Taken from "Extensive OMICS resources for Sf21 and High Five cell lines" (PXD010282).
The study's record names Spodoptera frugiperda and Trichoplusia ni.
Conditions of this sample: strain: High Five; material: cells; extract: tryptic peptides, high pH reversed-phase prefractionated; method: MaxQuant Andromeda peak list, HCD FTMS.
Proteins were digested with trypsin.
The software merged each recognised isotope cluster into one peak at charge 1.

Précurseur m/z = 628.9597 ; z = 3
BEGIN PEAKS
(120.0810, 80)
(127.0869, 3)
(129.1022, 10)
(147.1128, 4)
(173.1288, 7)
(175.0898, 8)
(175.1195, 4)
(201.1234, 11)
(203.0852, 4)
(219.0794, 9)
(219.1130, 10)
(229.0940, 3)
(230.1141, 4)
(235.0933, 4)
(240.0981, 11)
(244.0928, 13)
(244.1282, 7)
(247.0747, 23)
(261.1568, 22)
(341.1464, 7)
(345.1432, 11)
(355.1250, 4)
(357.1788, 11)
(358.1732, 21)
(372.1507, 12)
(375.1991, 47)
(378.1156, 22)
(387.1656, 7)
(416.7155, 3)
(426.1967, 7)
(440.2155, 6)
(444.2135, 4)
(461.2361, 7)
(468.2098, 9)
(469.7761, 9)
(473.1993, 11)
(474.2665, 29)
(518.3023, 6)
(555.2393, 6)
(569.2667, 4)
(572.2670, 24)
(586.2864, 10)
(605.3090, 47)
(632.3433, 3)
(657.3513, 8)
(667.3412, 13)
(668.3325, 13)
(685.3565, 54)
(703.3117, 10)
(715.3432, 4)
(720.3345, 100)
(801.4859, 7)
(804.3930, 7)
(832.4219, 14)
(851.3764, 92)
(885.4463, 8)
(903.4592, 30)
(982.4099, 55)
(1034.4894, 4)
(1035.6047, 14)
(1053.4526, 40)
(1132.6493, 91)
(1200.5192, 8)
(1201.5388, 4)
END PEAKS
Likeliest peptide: VTQDQLFAMMDMVNNK
Confidence: 0.99
Other contenders: none
Modifications: none | Elemental formula: C79H129N21O26S3 | Mass error: -0.4 ppm | Share of listed intensity explained: 80% | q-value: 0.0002 | Protein's organism: Trichoplusia ni | Measured neutral mass: 1883.857 Da
Peak labels: [(720.3345, "y6"), (851.3764, "y7"), (120.0810, "imm F"), (982.4099, "y8"), (685.3565, "b6"), (375.1991, "y3"), (605.3090, "y5"), (1053.4526, "y9"), (903.4592, "b8"), (474.2665, "y4"), (572.2670, "b5"), (247.0747, "internal-MD"), (261.1568, "y2"), (378.1156, "internal-MMD"), (358.1732, "y3-17"), (832.4219, "b7"), (668.3325, "b6-17"), (244.0928, "internal-QD"), (667.3412, "b6-18"), (372.1507, "internal-QDQ"), (201.1234, "b2"), (345.1432, "internal-TQD"), (473.1993, "internal-TQDQ"), (357.1788, "internal-DQL"), (703.3117, "y6-17"), (219.1130, "internal-FA"), (129.1022, "y1-18"), (219.0794, "internal-MD-28"), (175.0898, "internal-AM-28"), (1200.5192, "y10"), (885.4463, "b8-18"), (426.1967, "y7(2+)"), (173.1288, "a2"), (244.1282, "y2-17"), (555.2393, "b5-17"), (147.1128, "y1"), (444.2135, "b4"), (1034.4894, "b9"), (230.1141, "internal-TQ"), (203.0852, "internal-AM"), (229.0940, "internal-NN")]